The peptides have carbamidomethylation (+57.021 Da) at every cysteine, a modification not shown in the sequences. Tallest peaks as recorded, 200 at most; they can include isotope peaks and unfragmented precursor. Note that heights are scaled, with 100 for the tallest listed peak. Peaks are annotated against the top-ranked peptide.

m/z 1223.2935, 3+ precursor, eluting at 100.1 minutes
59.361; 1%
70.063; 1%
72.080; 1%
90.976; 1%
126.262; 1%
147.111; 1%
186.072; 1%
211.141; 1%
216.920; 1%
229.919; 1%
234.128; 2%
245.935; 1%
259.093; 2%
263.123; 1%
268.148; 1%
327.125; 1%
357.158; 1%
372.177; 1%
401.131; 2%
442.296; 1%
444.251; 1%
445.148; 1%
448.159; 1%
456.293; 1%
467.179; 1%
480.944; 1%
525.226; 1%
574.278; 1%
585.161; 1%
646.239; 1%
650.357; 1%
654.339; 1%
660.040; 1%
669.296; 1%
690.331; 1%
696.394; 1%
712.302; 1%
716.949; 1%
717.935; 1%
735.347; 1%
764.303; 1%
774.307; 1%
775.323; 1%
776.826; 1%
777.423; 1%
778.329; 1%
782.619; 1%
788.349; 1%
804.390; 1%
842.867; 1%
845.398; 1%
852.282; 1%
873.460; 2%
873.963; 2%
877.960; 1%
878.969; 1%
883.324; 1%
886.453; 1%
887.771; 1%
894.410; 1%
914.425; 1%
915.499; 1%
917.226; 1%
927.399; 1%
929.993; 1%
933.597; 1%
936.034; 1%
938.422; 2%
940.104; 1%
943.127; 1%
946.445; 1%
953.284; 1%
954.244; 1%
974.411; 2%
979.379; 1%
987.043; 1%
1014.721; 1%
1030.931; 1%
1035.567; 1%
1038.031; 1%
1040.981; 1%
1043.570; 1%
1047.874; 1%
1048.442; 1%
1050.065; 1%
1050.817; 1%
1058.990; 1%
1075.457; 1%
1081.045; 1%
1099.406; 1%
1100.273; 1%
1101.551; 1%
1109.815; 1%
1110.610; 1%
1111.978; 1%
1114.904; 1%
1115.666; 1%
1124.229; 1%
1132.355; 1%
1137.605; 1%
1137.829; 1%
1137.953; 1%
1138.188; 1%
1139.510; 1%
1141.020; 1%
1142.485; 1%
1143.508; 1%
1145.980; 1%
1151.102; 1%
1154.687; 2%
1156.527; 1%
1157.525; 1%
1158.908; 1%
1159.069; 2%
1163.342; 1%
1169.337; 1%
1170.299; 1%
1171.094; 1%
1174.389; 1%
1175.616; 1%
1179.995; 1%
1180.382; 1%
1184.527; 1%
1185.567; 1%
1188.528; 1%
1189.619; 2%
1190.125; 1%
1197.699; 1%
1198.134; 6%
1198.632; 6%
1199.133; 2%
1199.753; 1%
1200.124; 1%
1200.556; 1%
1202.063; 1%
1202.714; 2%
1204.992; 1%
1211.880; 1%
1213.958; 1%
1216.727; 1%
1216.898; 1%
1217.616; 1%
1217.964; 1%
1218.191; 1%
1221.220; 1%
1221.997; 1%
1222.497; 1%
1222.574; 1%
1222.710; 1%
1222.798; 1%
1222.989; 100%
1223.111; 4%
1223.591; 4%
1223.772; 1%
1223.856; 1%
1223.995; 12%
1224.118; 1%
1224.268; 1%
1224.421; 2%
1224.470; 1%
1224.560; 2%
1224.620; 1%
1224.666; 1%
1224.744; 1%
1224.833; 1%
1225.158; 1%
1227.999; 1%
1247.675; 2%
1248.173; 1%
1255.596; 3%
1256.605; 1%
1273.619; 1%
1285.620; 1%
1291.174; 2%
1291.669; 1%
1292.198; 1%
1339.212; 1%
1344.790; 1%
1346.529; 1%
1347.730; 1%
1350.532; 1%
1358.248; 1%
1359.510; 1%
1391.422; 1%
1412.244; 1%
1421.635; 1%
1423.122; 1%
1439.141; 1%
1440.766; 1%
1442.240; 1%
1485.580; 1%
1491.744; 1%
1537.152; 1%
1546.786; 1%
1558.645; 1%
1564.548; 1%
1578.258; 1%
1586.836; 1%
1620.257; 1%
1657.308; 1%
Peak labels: {"70.063": "P immonium", "72.080": "V immonium", "147.111": "y1", "669.296": "b6-18", "845.398": "b8", "873.460": "y18^2+", "873.963": "y18^2+ 13C", "886.453": "y9", "929.993": "y19^2+", "1156.527": "b11-18", "1157.525": "b11-18 13C", "1189.619": "y24-17^2+", "1190.125": "y24-17^2+ 13C", "1198.134": "y24^2+", "1198.632": "y24^2+ 13C", "1199.133": "y24^2+ 13C2", "1217.616": "parent-17^3+", "1247.675": "y25^2+", "1248.173": "y25^2+ 13C", "1255.596": "b12-18", "1256.605": "b12-18 13C", "1273.619": "b12", "1285.620": "y14", "1291.174": "y26^2+", "1291.669": "y26^2+ 13C", "1339.212": "y27-17^2+", "1347.730": "y27^2+", "1412.244": "y28^2+", "1440.766": "y29^2+", "1442.240": "b28^2+", "1546.786": "y31-18^2+"}
Top hit: ITVDEETGELSVPDNPIIPIIHGDGIGTDVGPAAQK (prob. 60%); or none of these (prob. 40%)

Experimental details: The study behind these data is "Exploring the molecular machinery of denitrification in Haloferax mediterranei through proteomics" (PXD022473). Source organism: Haloferax mediterranei ATCC 33500. The sample: strain: R-4 (ATCC 33500); material: membrane fraction (detergent micelles); genotype: wild type; treatment: anaerobic with 50 mM nitrate (denitrifying); time: 6 days anaerobic incubation; medium: 20% salt water with 0.5% yeast extract; extract: Triton X-100 solubilised membrane proteins; method: reversed-phase peptide LC, positive ESI QTOF, Auto MS/MS. The protease used was trypsin. Peptides were fragmented with CID.